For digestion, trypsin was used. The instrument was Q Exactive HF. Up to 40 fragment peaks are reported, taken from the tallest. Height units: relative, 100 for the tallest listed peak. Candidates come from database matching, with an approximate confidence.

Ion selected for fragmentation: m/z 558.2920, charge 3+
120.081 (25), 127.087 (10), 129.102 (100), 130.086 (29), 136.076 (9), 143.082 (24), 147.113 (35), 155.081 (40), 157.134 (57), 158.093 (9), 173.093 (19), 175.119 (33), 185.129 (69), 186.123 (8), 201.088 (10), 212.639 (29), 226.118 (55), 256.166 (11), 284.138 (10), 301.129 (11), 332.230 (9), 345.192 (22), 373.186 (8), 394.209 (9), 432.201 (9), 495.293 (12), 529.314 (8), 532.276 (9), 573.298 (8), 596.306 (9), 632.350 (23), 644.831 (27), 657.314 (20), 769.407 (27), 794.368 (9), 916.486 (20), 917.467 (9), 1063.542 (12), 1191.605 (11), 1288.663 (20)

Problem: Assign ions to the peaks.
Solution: y1+ at 147.113; y3+ at 332.230; y4+ at 495.293; y5+ at 632.350; y6+ at 769.407; y7+ at 916.486; y8+ at 1063.542; y8++ at 532.276; y10+ at 1191.605; y10++ at 596.306; y11+ at 1288.663; y11++ at 644.831; b2+ at 185.129; b3+ at 256.166; y1-H2O+ at 129.102; y1-NH3+ at 130.086; a2+ at 157.134; internal PG-CO at 127.087; internal AA at 143.082; internal PG at 155.081; internal AE-CO at 173.093; internal GK at 186.123; internal AE at 201.088; internal PGA at 226.118; internal HY at 301.129; internal PGAF at 373.186; internal FFH at 432.201; internal PGAFFH at 657.314; F immonium at 120.081; Y immonium at 136.076

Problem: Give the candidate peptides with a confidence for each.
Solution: IAAEPGAFFHHYGKK
ID confidence: 99%
Next best: nothing close

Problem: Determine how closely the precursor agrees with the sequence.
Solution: Error in ppm: +1.2 (calculated m/z 558.2913).

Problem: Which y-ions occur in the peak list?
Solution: y1, y3, y4, y5, y6, y7, y8, y10 and y11.